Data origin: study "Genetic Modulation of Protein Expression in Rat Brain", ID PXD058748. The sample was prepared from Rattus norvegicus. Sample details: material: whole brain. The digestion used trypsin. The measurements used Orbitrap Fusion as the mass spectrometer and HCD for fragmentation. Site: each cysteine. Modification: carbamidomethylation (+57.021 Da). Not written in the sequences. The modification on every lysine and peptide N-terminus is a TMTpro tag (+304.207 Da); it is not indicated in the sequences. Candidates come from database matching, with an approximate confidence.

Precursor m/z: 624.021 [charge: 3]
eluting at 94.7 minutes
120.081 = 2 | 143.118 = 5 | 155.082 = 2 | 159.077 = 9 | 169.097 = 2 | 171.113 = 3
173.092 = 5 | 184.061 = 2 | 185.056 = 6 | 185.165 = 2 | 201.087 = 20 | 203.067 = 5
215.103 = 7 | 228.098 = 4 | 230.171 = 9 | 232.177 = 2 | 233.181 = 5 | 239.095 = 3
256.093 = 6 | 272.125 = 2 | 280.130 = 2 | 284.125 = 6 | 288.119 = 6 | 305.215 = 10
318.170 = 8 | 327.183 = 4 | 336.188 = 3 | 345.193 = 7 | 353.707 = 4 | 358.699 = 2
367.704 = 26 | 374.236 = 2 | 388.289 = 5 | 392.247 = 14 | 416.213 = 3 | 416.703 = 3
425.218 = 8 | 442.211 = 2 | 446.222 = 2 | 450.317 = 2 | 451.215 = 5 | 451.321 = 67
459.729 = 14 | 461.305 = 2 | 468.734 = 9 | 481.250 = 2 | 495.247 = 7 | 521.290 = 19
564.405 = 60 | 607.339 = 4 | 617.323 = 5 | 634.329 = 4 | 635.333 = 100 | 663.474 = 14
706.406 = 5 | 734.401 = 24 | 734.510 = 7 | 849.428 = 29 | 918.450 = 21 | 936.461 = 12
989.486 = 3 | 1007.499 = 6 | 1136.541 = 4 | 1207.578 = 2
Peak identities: y1 +K at 451.321; y2 +L at 564.405; y3 +V at 663.474; y4 +A at 734.510; b1 +S at 392.247; b2 +E at 521.290; b3 +N at 635.333; b4 +V at 734.401; b5 +D at 849.428; b6 +S at 936.461; b7 +A at 1007.499; b8 +E at 1136.541; b9 +A at 1207.578; b3-18 at 617.323; b6-18 at 918.450; b7-18 at 989.486; a3 at 607.339; a4 at 706.406; int(AV-28) at 143.118; int(SA) at 159.077; int(AV) at 171.113; int(AE-28) at 173.092; int(DS-18) at 185.056; int(AE) at 201.087; int(DS) at 203.067; int(VD) at 215.103; int(AEA) at 272.125; int(SAE) at 288.119; intact tag at 305.215
Assignment: SENVDSAEAVLK, probability 99%
Modified residues: only the fixed ones; Chemical formula: C68[13C]14H138N16[15N]4O28; Theoretical neutral mass: 1869.0341 Da; Bonds covered: 11 of 11; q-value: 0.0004; Protein: Contactin associated protein family member 4 (Cntnap4, A0ABK0L7V6); Location: 1315-1326; Organism: Rattus norvegicus; Measured neutral mass: 1869.041 Da; Residues the ladder does not order: none